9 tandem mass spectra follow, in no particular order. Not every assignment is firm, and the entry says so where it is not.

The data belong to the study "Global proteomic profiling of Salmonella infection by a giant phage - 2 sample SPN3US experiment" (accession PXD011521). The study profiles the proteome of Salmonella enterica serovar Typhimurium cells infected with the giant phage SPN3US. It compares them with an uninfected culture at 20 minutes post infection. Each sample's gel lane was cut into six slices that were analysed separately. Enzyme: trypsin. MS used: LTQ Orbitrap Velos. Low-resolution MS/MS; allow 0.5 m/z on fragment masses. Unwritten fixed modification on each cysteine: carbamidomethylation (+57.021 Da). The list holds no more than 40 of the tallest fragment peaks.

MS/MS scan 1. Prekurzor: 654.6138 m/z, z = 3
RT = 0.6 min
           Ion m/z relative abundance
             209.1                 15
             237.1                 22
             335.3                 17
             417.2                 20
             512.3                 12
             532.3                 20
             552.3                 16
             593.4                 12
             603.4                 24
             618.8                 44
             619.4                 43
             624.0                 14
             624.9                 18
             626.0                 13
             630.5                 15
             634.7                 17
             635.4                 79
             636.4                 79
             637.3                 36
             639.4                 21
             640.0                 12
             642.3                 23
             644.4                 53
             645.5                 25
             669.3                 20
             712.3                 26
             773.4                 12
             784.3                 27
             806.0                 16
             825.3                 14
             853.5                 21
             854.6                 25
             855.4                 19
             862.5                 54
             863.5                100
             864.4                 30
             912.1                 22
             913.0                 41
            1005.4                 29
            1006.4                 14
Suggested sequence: unidentified

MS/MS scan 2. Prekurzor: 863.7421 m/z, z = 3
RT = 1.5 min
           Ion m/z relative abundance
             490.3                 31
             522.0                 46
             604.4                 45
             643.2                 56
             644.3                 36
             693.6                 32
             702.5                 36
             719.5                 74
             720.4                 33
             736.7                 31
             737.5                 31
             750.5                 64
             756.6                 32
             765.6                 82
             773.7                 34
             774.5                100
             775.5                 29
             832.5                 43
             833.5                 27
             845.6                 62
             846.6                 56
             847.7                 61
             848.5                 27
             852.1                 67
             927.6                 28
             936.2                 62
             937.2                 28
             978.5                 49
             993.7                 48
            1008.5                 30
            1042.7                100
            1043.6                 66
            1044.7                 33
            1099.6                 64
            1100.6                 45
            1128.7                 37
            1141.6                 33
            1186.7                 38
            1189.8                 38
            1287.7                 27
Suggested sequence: DRGDTYN[Deamidated]GQFFTSGPLIDGVLGMK
Confidence in the match: very low
Also possible: DRGDTYNGQ[Deamidated]FFTSGPLIDGVLGMK, very low
Same sequence; the site is what is uncertain.
Peaks accounted for (best match):
  604.4 y6
  702.5 b12(2+)
  719.5 y7
  720.4 y7 isotope
  774.5 b14(2+)
  832.5 y8
  833.5 y8 isotope
  927.6 y9-H2O or b17-NH3(2+)
  936.2 b17(2+)
  993.7 b18(2+)
  1008.5 b9
  1042.7 y10
  1043.6 y10 isotope
  1099.6 y11
  1100.6 y11 isotope
  1186.7 y12
  1287.7 y13

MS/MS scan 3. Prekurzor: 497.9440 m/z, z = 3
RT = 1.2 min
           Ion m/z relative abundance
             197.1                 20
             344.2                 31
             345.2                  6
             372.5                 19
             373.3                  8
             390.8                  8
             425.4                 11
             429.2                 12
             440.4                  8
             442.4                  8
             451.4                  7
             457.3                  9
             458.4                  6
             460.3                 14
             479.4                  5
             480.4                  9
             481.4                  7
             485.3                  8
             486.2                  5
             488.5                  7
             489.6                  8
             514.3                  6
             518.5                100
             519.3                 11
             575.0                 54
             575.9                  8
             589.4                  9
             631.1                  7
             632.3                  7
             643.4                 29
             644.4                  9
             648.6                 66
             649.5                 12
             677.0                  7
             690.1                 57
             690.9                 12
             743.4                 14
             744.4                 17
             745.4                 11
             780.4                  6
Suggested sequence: [Delta:H(2)C(2)]-IGFIGVVHPELER
Confidence in the match: low
Peaks accounted for:
  197.1 b2
  344.2 b3
  390.8 y6(2+)
  425.4 b8(2+)
  440.4 y7(2+)
  457.3 b4
  489.6 y8(2+)
  514.3 b5
  518.5 y9(2+)
  575.0 y10(2+)
  643.4 y5
  644.4 y5 isotope
  648.6 y11(2+)
  677.0 y12(2+)
  780.4 y6

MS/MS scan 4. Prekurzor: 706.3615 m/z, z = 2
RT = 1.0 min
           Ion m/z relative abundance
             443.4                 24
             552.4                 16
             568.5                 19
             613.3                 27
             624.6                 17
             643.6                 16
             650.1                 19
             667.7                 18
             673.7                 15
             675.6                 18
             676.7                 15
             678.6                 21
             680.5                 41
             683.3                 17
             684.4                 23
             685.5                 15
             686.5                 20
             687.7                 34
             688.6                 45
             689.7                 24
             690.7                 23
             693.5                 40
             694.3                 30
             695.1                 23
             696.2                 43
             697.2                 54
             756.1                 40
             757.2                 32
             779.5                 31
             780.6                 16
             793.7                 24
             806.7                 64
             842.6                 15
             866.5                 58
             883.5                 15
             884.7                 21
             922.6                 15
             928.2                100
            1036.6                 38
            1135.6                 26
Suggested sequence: YIVNE[Methyl]VQDVYR
Confidence in the match: high
Formula: C64H98N16O20
Calculated mass: 1410.7143 Da
Error: -4.2 ppm
Peaks accounted for:
  552.4 y4
  568.5 y9(2+)
  680.5 y5
  697.2 parent-H2O(2+)
  779.5 y6
  780.6 y6 isotope
  842.6 b7-H2O
  922.6 y7
  1036.6 y8
  1135.6 y9

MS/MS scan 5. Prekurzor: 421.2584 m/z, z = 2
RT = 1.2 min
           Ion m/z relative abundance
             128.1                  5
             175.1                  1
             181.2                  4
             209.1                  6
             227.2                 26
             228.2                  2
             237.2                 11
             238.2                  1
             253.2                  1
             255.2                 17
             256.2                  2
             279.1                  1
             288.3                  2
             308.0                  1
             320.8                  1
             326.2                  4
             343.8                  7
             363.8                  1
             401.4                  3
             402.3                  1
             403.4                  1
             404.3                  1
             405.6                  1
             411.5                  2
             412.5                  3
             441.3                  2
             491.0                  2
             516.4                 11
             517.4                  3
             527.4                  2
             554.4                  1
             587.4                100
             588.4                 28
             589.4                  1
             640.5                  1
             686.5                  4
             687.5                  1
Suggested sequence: [Acetyl]-LVADLIR
Confidence in the match: moderate
Peaks accounted for:
  128.1 a1
  227.2 a2
  237.2 b2-H2O
  255.2 b2
  288.3 y2
  326.2 b3
  343.8 y6(2+)
  401.4 y3
  412.5 parent-H2O(2+)
  516.4 y4
  517.4 y4 isotope
  587.4 y5
  588.4 y5 isotope
  686.5 y6
  687.5 y6 isotope

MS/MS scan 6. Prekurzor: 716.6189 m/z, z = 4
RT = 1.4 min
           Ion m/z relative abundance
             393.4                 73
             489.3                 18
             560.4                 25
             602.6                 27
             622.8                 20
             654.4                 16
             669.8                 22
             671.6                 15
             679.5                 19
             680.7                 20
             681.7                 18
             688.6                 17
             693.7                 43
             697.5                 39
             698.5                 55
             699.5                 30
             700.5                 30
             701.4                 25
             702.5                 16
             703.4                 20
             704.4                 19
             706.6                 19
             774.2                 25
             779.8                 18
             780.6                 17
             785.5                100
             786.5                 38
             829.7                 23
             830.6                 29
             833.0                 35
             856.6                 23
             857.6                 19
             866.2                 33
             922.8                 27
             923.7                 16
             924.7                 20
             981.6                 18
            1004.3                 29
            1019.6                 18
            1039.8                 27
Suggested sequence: IENTFLTEEQVNQLALYAPQATVNR with an M+1 precursor
Confidence in the match: low
Also possible: IENTFLTDEQINQLALYAPQATVNR with an M+1 precursor, very low
The evidence is split between these peptides.
Peaks accounted for (best match):
  393.4 y7(2+)
  489.3 y4
  560.4 y5
  602.6 y11(2+)
  688.6 y6
  700.5 b6-H2O
  774.2 b13(2+)
  785.5 y7
  786.5 y7 isotope
  829.7 y15(2+)
  830.6 b14(2+)
  856.6 y8
  866.2 b15(2+)
  922.8 b16(2+)
  1004.3 b17(2+)
  1019.6 y9
  1039.8 b18(2+)

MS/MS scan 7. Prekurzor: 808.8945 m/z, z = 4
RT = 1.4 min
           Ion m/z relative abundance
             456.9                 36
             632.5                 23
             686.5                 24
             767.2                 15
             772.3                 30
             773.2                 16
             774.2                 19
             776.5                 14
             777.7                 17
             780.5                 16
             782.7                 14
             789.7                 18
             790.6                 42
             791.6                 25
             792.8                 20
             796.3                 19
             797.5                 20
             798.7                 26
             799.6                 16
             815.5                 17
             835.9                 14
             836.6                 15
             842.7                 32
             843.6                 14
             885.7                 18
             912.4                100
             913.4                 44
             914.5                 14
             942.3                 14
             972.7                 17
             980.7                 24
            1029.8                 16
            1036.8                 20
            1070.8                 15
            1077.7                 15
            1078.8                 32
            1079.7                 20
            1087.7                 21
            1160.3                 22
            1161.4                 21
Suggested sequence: DRFNVP[Oxidation]VADADLEKLPYITFPEGSEEHK
Confidence in the match: very low
Also possible: DRFNVPVADADLEKLP[Oxidation]YITFPEGSEEHK, very low; DRFNVPVADADIEKLP[Oxidation]YITFPEGSEEHK, very low
Peaks accounted for (best match):
  456.9 y8(2+)
  632.5 b5
  686.5 y6
  797.5 y7-H2O or y21(3+)
  815.5 y7
  912.4 y8
  913.4 y8 isotope
  980.7 b17(2+)
  1029.8 b27(3+)
  1078.8 b19-H2O(2+)
  1087.7 b19(2+)

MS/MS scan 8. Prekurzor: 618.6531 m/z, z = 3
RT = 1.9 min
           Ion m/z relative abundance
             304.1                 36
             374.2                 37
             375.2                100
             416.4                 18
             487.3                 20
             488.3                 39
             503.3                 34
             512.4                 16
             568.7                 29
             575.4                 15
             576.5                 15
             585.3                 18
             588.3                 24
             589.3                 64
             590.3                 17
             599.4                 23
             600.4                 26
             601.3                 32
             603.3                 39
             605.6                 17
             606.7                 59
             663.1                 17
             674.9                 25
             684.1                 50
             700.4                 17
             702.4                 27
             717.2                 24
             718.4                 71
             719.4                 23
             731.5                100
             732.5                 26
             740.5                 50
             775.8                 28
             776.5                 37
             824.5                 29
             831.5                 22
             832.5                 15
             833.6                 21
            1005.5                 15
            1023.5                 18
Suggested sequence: STAETIVYSALETLAQ[Deamidated]R
Confidence in the match: high
Formula: C80H132N20O30
Calculated mass: 1852.9418 Da
Error: -2.3 ppm
Peaks accounted for:
  304.1 y2
  375.2 y3
  416.4 y7(2+)
  488.3 y4
  503.3 b10-H2O(2+)
  512.4 b10(2+)
  575.4 a6
  585.3 b6-H2O
  589.3 y5
  590.3 y5 isotope
  603.3 b6
  684.1 b13(2+)
  700.4 y6-H2O
  702.4 b7
  718.4 y6
  719.4 y6 isotope
  731.5 b14-H2O(2+)
  740.5 b14(2+)
  824.5 y15-H2O(2+)
  831.5 y7
  832.5 y7 isotope
  833.6 y15(2+)
  1005.5 b10-H2O
  1023.5 b10

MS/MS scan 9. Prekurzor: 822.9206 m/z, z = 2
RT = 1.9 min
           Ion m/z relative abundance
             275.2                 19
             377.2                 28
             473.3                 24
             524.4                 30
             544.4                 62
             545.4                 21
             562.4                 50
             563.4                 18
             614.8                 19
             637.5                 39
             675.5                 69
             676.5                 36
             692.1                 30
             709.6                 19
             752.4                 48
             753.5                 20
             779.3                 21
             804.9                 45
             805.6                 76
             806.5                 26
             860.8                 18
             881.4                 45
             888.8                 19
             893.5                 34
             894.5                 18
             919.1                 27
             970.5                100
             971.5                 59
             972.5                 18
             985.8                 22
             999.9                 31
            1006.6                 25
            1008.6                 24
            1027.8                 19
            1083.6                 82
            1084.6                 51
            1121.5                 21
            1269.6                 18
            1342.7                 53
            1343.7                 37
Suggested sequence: [Delta:H(2)C(2)]-YLSTALFADLFTEK
Confidence in the match: high
Calculated mass: 1643.8447 Da
Error: -11.0 ppm
Peaks accounted for:
  275.2 a2
  377.2 y3
  473.3 b4-H2O
  524.4 y4
  544.4 b5-H2O
  545.4 b5-H2O isotope
  562.4 b5
  563.4 b5 isotope
  637.5 y5
  675.5 b6
  676.5 b6 isotope
  752.4 y6
  753.5 y6 isotope
  893.5 b8
  894.5 b8 isotope
  970.5 y8
  971.5 y8 isotope
  1008.6 b9
  1083.6 y9
  1084.6 y9 isotope
  1342.7 y12
  1343.7 y12 isotope